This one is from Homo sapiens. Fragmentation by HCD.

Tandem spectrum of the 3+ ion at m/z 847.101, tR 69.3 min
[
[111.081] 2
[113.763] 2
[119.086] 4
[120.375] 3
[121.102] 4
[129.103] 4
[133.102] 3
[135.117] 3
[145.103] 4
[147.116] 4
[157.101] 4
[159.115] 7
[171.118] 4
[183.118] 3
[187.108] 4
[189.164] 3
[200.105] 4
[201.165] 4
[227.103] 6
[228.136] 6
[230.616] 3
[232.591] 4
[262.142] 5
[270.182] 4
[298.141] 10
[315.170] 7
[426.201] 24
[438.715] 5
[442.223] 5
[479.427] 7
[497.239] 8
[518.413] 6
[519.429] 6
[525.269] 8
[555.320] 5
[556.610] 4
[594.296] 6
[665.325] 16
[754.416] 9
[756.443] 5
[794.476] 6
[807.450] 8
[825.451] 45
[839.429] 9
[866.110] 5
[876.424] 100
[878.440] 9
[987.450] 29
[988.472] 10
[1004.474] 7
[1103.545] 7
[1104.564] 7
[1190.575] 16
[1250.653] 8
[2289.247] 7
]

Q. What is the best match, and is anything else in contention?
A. GVLGDLQAAPEAQVSVQPNFQQDK (almost certain, 99%)

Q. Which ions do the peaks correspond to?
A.
129.103	a2
159.115	int VS-CO
187.108	int VS
200.105	int QA
227.103	int PE
228.136	int QV
262.142	y2
270.182	b3
298.141	int APE
315.170	int QVS
426.201	int PEAQ
438.715	y7(2+)
442.223	b5
525.269	int PEAQV
555.320	b6
665.325	y5
754.416	b8
807.450	b9-H2O
825.451	b9
876.424	y7
987.450	y8-NH3
1004.474	y8
1103.545	y9
1104.564	b12-H2O
1190.575	y10
1250.653	b13

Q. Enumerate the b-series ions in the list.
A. b3, b5, b6, b8, b9 and b13.

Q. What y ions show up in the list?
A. y2, y5, y7, y8, y9 and y10.

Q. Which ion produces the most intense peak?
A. At m/z 876.424: y7, corresponding to the last 7 residues (PNFQQDK), charge 1+.

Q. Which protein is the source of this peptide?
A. Prostaglandin-H2 D-isomerase (PTGDS, P41222), residues 15 to 38.